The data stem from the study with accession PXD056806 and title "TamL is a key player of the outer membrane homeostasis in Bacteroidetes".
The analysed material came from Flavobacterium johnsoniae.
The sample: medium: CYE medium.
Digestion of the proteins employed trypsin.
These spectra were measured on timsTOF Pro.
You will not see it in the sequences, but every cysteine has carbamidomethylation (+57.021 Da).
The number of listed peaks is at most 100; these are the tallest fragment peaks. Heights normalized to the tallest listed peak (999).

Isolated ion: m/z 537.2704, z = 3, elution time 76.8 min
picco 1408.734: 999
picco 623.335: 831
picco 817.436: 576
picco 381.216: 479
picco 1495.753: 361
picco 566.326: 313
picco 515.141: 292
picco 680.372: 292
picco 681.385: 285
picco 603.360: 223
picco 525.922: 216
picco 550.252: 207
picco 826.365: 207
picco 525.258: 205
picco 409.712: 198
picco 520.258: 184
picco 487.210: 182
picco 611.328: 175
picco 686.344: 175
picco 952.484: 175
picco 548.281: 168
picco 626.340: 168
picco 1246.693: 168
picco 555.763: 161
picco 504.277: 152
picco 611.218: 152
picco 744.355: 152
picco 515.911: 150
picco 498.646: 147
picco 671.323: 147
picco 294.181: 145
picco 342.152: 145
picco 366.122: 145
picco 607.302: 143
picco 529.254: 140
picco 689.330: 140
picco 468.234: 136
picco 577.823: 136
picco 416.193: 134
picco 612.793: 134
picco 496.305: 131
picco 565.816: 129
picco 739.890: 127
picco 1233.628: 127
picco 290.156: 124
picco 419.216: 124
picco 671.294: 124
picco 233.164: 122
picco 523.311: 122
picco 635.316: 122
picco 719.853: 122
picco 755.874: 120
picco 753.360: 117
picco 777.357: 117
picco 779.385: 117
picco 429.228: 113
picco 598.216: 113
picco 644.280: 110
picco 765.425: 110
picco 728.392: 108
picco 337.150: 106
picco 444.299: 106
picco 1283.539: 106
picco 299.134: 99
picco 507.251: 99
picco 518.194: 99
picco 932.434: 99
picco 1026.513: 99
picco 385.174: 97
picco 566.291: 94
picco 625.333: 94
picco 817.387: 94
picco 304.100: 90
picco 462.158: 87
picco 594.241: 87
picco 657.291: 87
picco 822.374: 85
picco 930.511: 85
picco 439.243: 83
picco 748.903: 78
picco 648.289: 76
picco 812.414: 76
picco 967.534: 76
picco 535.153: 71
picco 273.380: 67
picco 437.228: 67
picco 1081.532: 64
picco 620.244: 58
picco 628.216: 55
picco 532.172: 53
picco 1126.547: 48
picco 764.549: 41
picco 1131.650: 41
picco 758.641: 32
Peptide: NSYDSLIHWISFK - secure, 99%
Chemical formula: C76H108N18O21
Mass error: -2.7 ppm
Intensity explained: 30%
Bonds covered: 9 of 12
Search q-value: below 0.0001
Source protein: MutS domain V (SAMN05444388_12131, A0A1M5VZC1)
Order taken from the database: S5-L6, W9-I10, F12-K13
Marked peaks:
294.181 → y2
337.150 → a3
381.216 → y3
437.228 → internal IHW
462.158 → b4-H2O
550.252 → b9-NH3²⁺
565.816 → y9²⁺
623.335 → y10²⁺
680.372 → y5
817.436 → y6
930.511 → y7
1408.734 → y11
1495.753 → y12